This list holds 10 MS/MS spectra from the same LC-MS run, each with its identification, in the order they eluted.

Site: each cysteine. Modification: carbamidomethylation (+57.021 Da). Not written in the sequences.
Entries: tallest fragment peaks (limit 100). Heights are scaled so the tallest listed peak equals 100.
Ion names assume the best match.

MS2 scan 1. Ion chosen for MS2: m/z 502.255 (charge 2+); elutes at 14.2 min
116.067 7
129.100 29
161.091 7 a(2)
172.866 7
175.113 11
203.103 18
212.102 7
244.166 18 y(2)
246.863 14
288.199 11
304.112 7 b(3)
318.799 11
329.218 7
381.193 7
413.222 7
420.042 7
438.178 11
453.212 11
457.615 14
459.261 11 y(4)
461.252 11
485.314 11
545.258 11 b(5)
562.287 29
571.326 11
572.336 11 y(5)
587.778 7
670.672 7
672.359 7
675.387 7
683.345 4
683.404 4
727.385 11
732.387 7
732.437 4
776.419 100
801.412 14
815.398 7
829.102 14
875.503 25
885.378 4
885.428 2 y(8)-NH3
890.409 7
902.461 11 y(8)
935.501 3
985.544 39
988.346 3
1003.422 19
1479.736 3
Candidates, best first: {"TSDQITNPK": "90%"}
Mods: none
Explained intensity: 13%
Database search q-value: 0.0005
Residues the ladder does not order: S2-D3, T6-N7, P8-K9

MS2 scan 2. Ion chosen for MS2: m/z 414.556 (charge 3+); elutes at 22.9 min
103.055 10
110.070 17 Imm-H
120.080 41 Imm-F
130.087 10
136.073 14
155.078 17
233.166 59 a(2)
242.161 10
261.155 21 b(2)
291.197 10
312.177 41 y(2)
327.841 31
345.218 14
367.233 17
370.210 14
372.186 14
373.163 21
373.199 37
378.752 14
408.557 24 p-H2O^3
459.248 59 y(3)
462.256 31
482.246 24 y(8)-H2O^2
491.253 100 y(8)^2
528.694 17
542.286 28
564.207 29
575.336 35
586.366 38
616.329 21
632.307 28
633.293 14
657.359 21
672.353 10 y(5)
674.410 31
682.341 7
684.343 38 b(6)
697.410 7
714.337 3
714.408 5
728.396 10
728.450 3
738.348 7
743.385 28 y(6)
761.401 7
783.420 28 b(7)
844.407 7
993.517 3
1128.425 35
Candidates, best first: {"FIHTANVFHR": "99%"}
Mods: none
Explained intensity: 44%
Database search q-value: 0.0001
Residues the ladder does not order: F1-I2, H3-T4, H9-R10

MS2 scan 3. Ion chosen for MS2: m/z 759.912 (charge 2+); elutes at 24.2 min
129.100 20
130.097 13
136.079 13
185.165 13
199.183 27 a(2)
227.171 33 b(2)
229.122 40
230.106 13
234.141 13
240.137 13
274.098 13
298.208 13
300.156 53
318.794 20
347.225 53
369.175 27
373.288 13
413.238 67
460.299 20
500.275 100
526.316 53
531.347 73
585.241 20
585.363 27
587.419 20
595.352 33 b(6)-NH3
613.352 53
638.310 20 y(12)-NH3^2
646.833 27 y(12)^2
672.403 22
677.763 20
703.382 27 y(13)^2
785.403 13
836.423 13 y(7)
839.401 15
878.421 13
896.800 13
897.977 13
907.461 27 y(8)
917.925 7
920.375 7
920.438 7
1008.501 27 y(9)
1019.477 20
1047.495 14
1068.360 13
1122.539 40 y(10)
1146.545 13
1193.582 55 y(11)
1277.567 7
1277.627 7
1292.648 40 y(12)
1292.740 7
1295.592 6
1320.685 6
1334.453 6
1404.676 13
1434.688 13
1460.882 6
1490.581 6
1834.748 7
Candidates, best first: {"ILVANTAMDTDKVK": "99%"}
Mods: none
Explained intensity: 26%
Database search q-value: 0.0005
Residues the ladder does not order: M8-K14

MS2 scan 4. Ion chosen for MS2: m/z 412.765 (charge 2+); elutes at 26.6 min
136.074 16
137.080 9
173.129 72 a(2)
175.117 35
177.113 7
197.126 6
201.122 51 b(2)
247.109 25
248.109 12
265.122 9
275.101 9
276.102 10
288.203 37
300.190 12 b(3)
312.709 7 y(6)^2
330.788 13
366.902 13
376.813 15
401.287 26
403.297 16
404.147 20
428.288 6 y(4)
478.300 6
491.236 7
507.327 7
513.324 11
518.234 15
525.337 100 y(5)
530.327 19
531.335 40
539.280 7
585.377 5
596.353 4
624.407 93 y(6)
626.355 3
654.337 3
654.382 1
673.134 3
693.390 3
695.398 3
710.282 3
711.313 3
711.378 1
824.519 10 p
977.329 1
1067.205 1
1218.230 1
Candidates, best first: {"SIVPPLAK": "90%"}
Mods: none
Explained intensity: 45%
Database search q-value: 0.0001
Residues the ladder does not order: S1-I2, P5-K8

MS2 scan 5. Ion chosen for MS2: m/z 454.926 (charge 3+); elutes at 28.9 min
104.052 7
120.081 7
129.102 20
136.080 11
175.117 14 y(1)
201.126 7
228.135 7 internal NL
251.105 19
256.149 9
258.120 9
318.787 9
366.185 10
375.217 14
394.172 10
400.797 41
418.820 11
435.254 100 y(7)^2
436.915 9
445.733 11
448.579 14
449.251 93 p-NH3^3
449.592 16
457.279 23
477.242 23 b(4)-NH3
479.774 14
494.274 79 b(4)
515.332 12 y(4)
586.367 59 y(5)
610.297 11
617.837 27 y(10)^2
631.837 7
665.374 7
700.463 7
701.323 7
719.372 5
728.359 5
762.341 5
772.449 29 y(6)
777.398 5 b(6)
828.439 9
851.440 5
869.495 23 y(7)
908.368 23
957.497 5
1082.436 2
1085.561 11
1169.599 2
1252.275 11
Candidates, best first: {"KVEHPWANLLR": "99%"}
Mods: none
Explained intensity: 55%
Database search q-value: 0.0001
Residues the ladder does not order: V2-H4, N8-L10

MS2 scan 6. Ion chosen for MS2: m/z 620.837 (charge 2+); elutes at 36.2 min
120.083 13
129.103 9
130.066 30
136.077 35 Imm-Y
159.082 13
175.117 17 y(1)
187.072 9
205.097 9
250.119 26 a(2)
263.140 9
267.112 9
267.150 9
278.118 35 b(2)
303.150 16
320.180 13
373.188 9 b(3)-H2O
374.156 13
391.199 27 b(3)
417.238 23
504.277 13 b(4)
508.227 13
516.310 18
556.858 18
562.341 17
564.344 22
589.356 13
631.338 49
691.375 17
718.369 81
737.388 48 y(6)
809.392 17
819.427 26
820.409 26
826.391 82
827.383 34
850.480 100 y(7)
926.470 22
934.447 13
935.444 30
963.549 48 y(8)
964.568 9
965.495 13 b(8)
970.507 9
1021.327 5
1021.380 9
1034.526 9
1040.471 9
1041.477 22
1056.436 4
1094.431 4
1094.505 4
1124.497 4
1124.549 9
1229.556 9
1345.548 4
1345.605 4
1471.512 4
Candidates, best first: {"NYLINYLATR": "99%"}
Mods: none
Explained intensity: 32%
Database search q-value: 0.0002
Residues the ladder does not order: N1-Y2, N5-A8

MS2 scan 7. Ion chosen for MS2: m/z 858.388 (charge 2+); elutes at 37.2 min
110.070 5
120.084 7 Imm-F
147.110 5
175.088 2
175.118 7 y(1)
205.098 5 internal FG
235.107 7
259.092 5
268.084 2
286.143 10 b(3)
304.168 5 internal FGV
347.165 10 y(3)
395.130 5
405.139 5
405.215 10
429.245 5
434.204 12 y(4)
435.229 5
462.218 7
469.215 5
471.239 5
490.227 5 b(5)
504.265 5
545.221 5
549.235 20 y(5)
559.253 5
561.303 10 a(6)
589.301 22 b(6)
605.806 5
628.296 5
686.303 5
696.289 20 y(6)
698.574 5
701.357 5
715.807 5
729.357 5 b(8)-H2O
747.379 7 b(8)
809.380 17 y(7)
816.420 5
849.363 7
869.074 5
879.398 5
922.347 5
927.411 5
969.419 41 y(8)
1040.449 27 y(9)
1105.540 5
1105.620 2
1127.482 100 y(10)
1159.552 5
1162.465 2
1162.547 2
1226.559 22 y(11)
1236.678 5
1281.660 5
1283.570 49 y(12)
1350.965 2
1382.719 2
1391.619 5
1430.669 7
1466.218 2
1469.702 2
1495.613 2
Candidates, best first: {"LGDFGVSACLFDSGDR": "99%"}
Mods: only the fixed ones
Explained intensity: 67%
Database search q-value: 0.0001
Residues the ladder does not order: L1-D3, G14-D15

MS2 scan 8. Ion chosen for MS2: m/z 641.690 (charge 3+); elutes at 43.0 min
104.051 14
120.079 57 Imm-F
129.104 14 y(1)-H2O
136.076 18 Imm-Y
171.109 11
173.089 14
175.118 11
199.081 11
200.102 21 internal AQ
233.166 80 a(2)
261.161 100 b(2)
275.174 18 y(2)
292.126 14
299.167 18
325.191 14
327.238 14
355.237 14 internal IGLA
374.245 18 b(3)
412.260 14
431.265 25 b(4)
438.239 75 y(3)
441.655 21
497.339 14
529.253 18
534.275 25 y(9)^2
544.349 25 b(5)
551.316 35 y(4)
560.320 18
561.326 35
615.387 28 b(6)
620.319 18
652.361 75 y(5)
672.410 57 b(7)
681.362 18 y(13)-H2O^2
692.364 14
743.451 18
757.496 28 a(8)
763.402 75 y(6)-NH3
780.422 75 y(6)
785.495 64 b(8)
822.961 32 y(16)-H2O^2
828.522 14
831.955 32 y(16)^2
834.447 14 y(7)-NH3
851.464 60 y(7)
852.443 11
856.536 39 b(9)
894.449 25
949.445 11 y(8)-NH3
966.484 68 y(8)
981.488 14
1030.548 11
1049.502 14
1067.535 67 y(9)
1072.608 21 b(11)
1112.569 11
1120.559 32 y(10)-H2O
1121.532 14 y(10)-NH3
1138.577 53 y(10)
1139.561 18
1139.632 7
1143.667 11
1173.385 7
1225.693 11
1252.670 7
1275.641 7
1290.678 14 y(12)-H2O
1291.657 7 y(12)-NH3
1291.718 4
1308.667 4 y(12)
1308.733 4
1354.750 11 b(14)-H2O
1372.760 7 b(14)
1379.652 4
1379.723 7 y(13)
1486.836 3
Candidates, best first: {"LFIGLAGLATDAQTLYQK": "99%"}
Mods: none
Explained intensity: 75%
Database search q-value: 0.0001
Residues the ladder does not order: L1-F2, Q17-K18

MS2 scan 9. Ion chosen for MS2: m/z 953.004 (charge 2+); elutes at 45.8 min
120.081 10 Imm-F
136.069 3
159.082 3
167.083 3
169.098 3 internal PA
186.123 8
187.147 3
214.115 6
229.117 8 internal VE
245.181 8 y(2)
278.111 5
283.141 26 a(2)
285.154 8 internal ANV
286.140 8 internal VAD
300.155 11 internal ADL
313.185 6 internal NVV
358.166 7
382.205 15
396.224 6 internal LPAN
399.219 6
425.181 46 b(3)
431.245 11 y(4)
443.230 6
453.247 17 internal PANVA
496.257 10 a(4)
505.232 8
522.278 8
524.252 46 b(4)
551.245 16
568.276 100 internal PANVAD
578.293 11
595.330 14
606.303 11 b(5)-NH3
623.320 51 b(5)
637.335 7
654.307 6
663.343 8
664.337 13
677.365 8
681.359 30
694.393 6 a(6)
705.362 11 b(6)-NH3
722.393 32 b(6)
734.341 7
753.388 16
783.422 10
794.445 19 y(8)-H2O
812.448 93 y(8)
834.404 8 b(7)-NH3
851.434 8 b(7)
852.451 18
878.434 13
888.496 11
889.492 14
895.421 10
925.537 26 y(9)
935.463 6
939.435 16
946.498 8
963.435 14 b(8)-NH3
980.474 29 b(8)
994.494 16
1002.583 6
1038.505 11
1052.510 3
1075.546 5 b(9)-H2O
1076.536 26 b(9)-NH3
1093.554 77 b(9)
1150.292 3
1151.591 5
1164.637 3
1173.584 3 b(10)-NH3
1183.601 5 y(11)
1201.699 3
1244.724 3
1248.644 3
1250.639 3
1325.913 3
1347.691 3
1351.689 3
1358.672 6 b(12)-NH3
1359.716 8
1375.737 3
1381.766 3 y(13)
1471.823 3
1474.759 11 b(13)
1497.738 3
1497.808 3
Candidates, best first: {"FYNVVVEELPANVADLL": "99%"}
Mods: none
Explained intensity: 65%
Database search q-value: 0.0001
Residues the ladder does not order: F1-N3, P10-V13, A14-D15

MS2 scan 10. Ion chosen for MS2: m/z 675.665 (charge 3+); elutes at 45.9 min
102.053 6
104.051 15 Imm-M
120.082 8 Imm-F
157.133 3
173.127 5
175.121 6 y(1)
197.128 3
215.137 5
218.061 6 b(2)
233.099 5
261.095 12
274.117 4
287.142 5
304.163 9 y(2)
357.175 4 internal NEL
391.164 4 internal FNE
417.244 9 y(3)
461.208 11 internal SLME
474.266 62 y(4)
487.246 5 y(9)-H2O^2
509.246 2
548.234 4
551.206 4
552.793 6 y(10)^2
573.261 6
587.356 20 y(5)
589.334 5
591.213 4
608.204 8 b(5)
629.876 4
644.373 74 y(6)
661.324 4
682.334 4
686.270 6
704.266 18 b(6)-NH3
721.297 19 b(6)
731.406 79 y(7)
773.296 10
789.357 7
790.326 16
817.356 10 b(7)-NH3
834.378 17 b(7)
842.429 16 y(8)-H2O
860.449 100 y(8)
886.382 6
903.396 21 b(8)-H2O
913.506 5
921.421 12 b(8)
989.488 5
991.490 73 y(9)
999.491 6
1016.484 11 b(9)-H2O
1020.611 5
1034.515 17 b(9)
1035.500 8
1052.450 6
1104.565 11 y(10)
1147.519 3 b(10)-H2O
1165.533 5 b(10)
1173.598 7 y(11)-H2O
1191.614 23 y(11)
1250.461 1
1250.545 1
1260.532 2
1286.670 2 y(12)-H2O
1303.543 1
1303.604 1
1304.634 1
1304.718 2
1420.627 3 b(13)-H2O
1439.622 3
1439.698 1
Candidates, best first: {"GCFNELISLMESGLGLER": "99%"}
Mods: only the fixed ones
Explained intensity: 79%
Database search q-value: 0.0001
Residues the ladder does not order: G1-C2, F3-E5

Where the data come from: Organism: Actinidia chinensis. Extracellular vesicles (pollensomes) were isolated from the medium of kiwi pollen germinated in vitro and profiled by proteomics. The aim was to characterise the vesicle proteome and its markers such as ALIX homolog. Enzyme: trypsin. Spectra were acquired on TripleTOF 6600.